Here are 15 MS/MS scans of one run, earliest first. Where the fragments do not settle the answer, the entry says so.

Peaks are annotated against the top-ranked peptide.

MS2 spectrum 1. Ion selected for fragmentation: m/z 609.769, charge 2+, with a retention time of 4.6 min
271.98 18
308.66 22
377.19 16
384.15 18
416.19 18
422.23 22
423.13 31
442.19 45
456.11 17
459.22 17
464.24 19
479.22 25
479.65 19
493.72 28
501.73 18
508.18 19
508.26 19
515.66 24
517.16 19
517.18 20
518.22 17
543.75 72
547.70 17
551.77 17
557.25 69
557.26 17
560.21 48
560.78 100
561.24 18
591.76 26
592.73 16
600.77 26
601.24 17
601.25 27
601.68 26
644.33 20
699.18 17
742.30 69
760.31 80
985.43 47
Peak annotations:
442.19,y4-NH3
459.22,y4
464.24,b4-H3PO4
508.26,b9-H3PO4^2
557.25,b9^2
560.78,prec-H3PO4^2
600.77,prec-H2O^2
601.25,prec-NH3^2
742.30,b6-H2O
760.31,b6
985.43,b8
Sequences that fit:
- TRHS[+79.9663]PTPQQS, moderate

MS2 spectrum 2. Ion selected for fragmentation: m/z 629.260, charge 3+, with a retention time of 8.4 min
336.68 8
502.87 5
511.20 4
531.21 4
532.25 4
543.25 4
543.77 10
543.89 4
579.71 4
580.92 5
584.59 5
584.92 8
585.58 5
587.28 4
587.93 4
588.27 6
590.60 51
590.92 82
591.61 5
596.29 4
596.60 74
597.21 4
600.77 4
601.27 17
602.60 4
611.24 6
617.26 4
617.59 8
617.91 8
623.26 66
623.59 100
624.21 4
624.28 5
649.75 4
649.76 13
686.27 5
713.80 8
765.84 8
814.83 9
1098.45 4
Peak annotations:
336.68,y5^2
543.25,y10-H3PO4^2
588.27,b5
596.60,prec-H3PO4^3
600.77,y11-H3PO4^2
623.26,prec-H2O^3
623.59,prec-NH3^3
649.76,y11^2
686.27,b6-NH3
713.80,y12^2
765.84,y14-H3PO4^2
814.83,y14^2
Sequences that fit:
- QESDKN[+0.9840]GES[+79.9663]ASPERDR, weak

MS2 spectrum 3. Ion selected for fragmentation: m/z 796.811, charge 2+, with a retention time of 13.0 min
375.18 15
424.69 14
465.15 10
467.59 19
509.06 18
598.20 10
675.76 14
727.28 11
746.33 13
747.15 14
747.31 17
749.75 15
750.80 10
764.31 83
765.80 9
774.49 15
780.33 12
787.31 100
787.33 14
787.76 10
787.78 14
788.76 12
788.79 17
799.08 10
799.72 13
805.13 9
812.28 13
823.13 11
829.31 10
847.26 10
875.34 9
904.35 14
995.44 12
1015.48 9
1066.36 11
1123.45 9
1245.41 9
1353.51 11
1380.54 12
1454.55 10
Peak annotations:
598.20,b5
746.33,y6
747.31,prec-H3PO4^2
764.31,prec-CH4SO^2
787.31,prec-H2O^2
787.78,prec-NH3^2
1123.45,y9
1245.41,b10
1353.51,y11
1454.55,y12
Sequences that fit:
- HTDDEM[+15.9949]TGY[+79.9663]VATR with an M+1 precursor, moderate

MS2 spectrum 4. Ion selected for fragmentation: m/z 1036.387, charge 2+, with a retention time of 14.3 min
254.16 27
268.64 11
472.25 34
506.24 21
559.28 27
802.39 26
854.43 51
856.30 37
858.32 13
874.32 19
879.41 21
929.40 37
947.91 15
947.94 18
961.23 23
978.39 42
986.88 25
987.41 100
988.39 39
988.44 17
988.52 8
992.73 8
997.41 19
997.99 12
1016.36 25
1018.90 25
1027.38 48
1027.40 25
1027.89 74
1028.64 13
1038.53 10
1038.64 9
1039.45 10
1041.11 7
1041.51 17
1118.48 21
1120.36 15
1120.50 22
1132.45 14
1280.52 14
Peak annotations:
254.16,b2
472.25,y4
506.24,b4
559.28,y5
854.43,y8
856.30,b8-H3PO4
987.41,prec-H3PO4^2
1027.38,prec-H2O^2
1027.89,prec-NH3^2
1118.48,y10
1120.36,b10-H3PO4
Sequences that fit:
- RPDHS[+79.9663]GGS[+79.9663]PS[+79.9663]PPTSEPAR, moderate

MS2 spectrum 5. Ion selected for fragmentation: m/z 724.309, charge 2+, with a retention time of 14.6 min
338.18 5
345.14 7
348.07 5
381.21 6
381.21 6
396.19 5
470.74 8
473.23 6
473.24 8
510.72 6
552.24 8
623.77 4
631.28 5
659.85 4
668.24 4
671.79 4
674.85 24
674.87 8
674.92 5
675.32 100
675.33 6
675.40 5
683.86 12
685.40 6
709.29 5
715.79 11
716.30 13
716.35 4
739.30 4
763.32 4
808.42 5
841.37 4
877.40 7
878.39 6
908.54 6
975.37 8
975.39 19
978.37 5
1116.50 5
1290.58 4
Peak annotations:
345.14,b4
381.21,y3
473.23,b5
552.24,y10^2
631.28,y12^2
675.32,prec-H3PO4^2
715.79,prec-NH3^2
716.30,prec-NH3^2 iso1
877.40,y9-H3PO4
975.39,y9
1116.50,b12-H3PO4
Sequences that fit:
- DAASKPS[+79.9663]GEGSFSK, very weak
- DAASKPSGEGS[+79.9663]FSK, very weak

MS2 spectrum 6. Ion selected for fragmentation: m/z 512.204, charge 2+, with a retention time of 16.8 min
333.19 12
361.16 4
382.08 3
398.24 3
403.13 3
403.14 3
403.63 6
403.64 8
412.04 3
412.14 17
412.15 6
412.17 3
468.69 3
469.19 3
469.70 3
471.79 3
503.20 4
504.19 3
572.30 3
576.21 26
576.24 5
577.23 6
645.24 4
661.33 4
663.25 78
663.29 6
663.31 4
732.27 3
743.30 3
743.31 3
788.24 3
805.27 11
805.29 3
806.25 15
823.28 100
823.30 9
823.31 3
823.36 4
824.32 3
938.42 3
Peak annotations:
333.19,y3
361.16,b3
403.14,y6-H2O^2
403.63,y6-NH3^2
412.14,y6^2
468.69,y7^2
469.19,y7^2 iso1
503.20,prec-H2O^2
576.21,y4
645.24,y5-H2O
663.25,y5
805.27,y6-H2O
806.25,y6-NH3
823.28,y6
Sequences that fit:
- SLC[+57.0215]SY[+79.9663]ASR, very strong

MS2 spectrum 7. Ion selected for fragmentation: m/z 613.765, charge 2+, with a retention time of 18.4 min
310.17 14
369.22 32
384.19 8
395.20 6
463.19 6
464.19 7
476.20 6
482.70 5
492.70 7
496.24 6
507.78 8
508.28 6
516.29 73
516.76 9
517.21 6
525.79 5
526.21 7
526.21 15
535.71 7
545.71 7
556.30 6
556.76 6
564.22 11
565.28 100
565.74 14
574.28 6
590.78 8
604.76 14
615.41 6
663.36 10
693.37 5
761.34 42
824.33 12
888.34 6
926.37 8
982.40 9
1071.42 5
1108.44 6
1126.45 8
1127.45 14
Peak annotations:
310.17,y2
384.19,b5-H2O
463.19,y7^2
482.70,y8-H2O^2
526.21,y9-H2O^2
604.76,prec-NH3^2
824.33,y6
982.40,y8
1108.44,y10-H2O
1126.45,y10
1127.45,y10 iso1
Sequences that fit:
- VGSGTY[+79.9663]GDVYK with an M+1 precursor, strong

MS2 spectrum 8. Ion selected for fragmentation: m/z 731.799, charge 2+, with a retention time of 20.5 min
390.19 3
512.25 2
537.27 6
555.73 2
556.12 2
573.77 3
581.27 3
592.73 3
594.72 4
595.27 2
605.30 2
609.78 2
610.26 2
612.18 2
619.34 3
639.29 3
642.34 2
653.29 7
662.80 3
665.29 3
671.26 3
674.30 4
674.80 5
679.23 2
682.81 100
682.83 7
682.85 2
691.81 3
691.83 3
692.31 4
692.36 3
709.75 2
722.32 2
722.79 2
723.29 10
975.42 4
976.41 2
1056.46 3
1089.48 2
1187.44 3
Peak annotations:
390.19,y3
537.27,y4
556.12,b5
639.29,y11-H3PO4^2
682.81,prec-H3PO4^2
722.79,prec-H2O^2
723.29,prec-NH3^2
975.42,b9-H3PO4
1089.48,b10-H3PO4
1187.44,b10
Sequences that fit:
- SADS[+79.9663]DRDVFNEK, very weak
- S[+79.9663]ADSDRDVFNEK, very weak

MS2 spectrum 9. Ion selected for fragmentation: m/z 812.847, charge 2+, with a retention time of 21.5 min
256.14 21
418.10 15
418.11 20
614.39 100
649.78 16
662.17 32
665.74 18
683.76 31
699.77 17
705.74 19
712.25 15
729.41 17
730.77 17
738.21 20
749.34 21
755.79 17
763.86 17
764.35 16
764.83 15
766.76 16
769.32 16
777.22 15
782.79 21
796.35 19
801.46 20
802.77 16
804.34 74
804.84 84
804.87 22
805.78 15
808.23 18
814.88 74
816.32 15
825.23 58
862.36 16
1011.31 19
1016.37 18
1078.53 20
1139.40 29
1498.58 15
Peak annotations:
418.10,b3
614.39,y5
662.17,b5
729.41,y6
763.86,prec-H3PO4^2
769.32,y12^2
804.34,prec-NH3^2
804.84,prec-NH3^2 iso1
825.23,b6
1011.31,b8
1078.53,y9
1139.40,b9
Sequences that fit:
- SSY[+79.9663]EDYADKPLEK, very strong

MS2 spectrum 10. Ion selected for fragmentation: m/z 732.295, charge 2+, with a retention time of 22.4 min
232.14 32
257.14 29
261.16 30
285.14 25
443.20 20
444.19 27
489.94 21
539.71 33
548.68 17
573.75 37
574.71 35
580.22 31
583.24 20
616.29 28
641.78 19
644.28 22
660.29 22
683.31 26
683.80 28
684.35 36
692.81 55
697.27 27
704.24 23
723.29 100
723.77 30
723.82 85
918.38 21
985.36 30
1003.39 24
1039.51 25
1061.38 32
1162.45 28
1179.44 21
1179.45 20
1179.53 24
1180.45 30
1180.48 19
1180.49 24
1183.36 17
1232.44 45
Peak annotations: nothing assigned
Sequences that fit: unassigned

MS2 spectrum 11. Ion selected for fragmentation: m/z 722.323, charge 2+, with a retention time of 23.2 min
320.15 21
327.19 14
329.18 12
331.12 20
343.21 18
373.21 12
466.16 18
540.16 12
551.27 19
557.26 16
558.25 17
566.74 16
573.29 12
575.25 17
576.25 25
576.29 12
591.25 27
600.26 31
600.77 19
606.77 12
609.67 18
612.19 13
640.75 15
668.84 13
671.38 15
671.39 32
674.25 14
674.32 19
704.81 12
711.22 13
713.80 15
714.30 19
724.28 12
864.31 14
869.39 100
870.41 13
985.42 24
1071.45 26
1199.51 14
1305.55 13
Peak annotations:
329.18,LQS internal
331.12,QSD internal
343.21,y3
575.25,b5
591.25,y10-H2O^2
600.26,y10^2
713.80,prec-NH3^2
714.30,prec-NH3^2 iso1
869.39,y7
1071.45,y9
1199.51,y10
Sequences that fit:
- MLQSDPY[+79.9663]SVPAR, moderate

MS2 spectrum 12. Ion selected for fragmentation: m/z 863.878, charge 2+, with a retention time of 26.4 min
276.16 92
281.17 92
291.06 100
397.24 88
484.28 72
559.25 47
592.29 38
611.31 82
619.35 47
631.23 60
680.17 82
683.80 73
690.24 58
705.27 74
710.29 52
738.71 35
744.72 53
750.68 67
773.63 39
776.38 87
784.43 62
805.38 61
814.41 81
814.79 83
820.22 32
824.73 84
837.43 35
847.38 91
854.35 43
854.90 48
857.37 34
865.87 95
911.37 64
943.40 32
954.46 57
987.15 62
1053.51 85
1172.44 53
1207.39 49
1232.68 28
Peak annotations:
276.16,y2
397.24,b4
484.28,b5
592.29,y5
776.38,y7
1172.44,y10
Sequences that fit:
- PSLVSANDS[+79.9663]PSGMQTR, weak

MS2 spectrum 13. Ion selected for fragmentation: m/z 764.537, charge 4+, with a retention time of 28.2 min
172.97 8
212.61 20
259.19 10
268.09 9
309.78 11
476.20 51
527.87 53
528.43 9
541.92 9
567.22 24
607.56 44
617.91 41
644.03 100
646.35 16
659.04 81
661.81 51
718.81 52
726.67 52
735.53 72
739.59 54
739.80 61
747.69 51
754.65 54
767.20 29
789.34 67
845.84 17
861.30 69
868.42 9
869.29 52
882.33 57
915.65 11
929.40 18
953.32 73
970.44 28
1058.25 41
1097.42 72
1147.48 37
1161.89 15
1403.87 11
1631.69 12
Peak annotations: nothing assigned
Sequences that fit: no peptide assigned

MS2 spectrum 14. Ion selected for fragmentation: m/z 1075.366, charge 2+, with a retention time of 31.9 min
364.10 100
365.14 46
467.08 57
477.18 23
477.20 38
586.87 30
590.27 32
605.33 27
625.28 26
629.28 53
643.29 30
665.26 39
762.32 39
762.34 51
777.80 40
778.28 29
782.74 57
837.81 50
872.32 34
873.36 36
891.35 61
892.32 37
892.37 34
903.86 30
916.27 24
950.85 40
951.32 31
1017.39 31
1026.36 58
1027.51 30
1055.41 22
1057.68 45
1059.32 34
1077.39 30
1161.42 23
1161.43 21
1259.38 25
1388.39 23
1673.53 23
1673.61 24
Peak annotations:
364.10,y3
477.18,y4
590.27,y5
762.32,y7
873.36,y8-H2O
891.35,y8
1026.36,prec-H3PO4^2
1059.32,b10
1259.38,b12
1673.53,b16
Sequences that fit:
- MESEGGADDS[+79.9663]AEEGDLLDDD, moderate
- MES[+79.9663]EGGADDSAEEGDLLDDD, very weak

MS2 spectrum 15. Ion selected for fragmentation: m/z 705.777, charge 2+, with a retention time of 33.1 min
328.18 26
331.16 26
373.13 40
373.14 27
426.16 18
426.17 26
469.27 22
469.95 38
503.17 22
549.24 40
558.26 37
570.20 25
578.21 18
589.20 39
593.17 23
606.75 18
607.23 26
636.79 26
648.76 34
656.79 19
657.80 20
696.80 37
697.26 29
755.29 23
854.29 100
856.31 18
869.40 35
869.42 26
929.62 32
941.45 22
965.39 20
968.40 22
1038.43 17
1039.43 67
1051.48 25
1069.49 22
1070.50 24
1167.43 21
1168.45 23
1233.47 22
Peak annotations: nothing assigned
Sequences that fit: no confident match

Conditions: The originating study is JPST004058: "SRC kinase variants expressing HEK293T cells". The sample was prepared from Homo sapiens. HEK293T cells expressing GFP-fused SRC kinase domain variants were compared with GFP-only control cells. Phosphopeptides were enriched and analysed by phosphoproteomics to study the effects of the variants. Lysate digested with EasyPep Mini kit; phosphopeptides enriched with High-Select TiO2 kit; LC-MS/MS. Sample conditions: strain: HEK293T; material: cell lysate; extract: TiO2 phosphopeptide enrichment. The proteins underwent trypsin digestion.